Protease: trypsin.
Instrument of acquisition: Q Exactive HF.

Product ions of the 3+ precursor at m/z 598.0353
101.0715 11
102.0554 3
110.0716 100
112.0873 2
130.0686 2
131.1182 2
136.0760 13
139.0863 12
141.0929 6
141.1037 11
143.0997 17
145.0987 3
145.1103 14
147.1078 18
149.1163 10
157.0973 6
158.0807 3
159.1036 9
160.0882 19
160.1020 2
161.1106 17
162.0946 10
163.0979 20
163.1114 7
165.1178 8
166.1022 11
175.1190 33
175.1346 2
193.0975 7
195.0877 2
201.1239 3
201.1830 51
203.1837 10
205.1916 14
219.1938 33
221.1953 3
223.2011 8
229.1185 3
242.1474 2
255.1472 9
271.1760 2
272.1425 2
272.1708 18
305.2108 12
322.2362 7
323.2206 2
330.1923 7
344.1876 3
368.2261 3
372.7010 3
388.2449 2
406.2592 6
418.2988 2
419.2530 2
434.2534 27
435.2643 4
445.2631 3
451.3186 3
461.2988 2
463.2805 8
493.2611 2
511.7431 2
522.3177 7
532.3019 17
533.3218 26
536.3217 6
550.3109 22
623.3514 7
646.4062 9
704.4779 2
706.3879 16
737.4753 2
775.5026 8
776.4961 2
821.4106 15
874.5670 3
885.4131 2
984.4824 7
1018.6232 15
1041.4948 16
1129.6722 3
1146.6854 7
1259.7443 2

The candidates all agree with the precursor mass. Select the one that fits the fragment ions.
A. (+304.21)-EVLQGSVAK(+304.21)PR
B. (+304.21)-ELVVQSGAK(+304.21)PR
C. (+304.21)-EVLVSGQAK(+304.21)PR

A
The b and y ion matches total 10 for A, 7 for B and 8 for C.

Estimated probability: 99%
Fragment matches:
- imm(Q), 101.0715
- imm(E), 102.0554
- imm(R-NH3), 112.0873
- y1, 175.1190
- y2-NH3, 255.1472
- y2, 272.1708
- whole tag, 305.2108
- a1, 406.2592
- b1, 434.2534
- b2, 533.3218
- b3, 646.4062
- y3, 704.4779
- y4, 775.5026
- y5, 874.5670
- y7, 1018.6232
- y8-NH3, 1129.6722
- y8, 1146.6854